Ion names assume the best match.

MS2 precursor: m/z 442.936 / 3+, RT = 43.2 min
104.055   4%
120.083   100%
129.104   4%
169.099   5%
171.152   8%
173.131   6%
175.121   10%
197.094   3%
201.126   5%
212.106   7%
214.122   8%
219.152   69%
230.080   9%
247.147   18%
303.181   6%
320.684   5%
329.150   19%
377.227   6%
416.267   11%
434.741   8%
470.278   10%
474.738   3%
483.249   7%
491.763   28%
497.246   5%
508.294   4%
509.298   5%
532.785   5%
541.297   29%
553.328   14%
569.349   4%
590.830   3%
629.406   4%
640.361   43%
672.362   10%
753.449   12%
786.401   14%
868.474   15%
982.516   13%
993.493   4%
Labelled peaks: 629.406 (y(6)), 470.278 (b(4)), 569.349 (b(5) +V), 129.104 (y(1)-H2O)
Potential peptides: {"DRVVVEGVNIVK": "90%"}
Modifications: none | Elemental formula: C58H103N17O18 | Calculated mass: 1325.7667 Da | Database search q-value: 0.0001 | Organism: Leuconostoc gelidum | Precursor neutral mass: 1325.786 Da | Order taken from the database: D1-V4, G7-K12
Likely also present: FVVNDISHLQR/3 at m/z 443.25, with 175.121 (y(1)), 247.147 (b(2)), 303.181 (y(2)), 416.267 (y(3)), 553.328 (y(4)), 640.361 (y(5)), 753.449 (y(6)), 868.474 (y(7)), 982.516 (y(8))

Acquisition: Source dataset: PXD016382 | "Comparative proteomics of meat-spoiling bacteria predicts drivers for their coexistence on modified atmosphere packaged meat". Recorded for this sample: material: bacterial cells; medium: meat simulation medium; time: exponential growth phase. Peptides were generated by digestion with trypsin. The measurements used Q Exactive HF-X as the mass spectrometer and HCD for fragmentation.